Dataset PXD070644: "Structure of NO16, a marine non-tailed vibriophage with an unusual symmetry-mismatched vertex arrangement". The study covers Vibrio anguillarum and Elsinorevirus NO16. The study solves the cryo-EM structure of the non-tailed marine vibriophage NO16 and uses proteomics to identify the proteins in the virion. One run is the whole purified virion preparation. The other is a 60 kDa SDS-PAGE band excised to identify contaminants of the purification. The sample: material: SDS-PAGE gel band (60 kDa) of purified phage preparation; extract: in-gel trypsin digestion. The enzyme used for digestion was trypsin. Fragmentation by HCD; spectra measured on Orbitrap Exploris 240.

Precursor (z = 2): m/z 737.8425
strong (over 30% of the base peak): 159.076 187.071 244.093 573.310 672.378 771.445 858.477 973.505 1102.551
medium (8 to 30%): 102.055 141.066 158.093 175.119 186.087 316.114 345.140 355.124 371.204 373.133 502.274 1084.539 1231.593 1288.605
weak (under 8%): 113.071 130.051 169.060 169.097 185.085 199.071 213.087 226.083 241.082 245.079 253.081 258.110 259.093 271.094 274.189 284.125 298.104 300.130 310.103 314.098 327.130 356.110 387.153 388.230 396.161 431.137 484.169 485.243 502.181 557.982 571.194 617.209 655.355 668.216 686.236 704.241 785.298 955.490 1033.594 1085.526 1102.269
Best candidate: N[Deamidated]AGEEDSVVANNVR
Assignment confidence: near certain
Formula: C58H95N19O26; Error: +0.6 ppm; Intensity explained: 89%; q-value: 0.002; Protein: Chaperonin GroEL (groL, A0ABD4KMS5); Protein positions: 457-470; Taxon: Vibrio anguillarum; Order not fixed by the main ion series: N1-A2
Annotation:
672.378 y6
573.310 y5
187.071 b2
973.505 y9
858.477 y8
1102.551 y10
159.076 a2
771.445 y7
244.093 b3
502.274 y4
1288.605 y12
175.119 y1
373.133 b4
186.087 int. AN
316.114 int. GEE
102.055 imm(E)
1084.539 y10-H2O
1231.593 y11
158.093 y1-NH3
345.140 a4
371.204 y3-NH3
355.124 b4-H2O
274.189 y2
388.230 y3
502.181 b5
1085.526 y10-NH3
617.209 b6
241.082 int. EE-H2O
298.104 int. GEE-H2O
226.083 b3-H2O
258.110 int. AGE
655.355 y6-NH3
259.093 int. EE
955.490 y9-H2O
484.169 b5-H2O
245.079 int. ED
785.298 b8-H2O
300.130 int. ANN
169.060 b2-H2O
356.110 b4-NH3
485.243 y4-NH3
704.241 b7
387.153 int. AGEE